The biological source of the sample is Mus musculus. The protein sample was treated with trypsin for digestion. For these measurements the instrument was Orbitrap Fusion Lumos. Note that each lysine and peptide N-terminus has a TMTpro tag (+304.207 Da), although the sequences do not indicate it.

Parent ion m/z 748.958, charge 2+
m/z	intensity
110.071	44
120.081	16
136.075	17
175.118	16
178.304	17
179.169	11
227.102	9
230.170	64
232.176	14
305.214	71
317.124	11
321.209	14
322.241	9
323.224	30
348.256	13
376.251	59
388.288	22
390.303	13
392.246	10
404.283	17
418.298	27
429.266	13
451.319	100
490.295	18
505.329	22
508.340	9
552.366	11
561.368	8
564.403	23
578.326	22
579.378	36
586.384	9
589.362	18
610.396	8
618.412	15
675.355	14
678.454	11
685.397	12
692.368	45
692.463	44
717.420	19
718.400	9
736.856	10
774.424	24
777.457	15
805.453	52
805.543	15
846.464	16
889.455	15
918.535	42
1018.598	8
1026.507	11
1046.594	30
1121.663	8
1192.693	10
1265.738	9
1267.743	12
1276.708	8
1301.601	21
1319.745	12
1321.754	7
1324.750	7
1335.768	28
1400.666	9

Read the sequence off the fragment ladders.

The uncharged mass of the precursor at m/z 748.958 (2+) is 1495.901 Da.

Start at 19.018 (water plus a proton) and follow the y series from the C-terminus:
y1 451.319: +432.301 = K(+304.21)
y2 579.378: +128.059 = Q
y3 692.463: +113.085 = L/I
y4 805.543: +113.080 = L/I
y 1121.663: +316.120 = residues left unassigned
The gap from the last y ion to the whole peptide (MH+) is 375.25, which corresponds to A with the terminal +304.21

Stepping through the b ions from the N-terminus, beginning from a proton (1.007):
b1 376.251: +375.244 = A with the terminal +304.21
b 578.326: +202.075 = a gap consistent with A + M, or C + V, or D + S
b 692.368: +114.042 = N
b 805.453: +113.085 = L/I
b 918.535: +113.082 = L/I
b 1046.594: +128.059 = Q
MH+ less water exceeds the last b ion by 432.30, corresponding to K(+304.21)

From these steps alone: A<202.075>NLLQK. Mass does not tell L from I, so L stands for either.

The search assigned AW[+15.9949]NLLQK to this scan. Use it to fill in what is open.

202.075: W[+15.9949], 202.074 by calculation
Peptide mass: 1495.901 Da (calculated).

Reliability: 0.90
Explained peaks:
y1+	451.319
y2+	579.378
y3+	692.463
y4+	805.543
y6+	1121.663
b1+	376.251
b2+	578.326
b3+	692.368
b4+	805.453
b5+	918.535
b6+	1046.594
y2-H2O+	561.368
a1+	348.256
a4+	777.457
a6+	1018.598
intact tag	305.214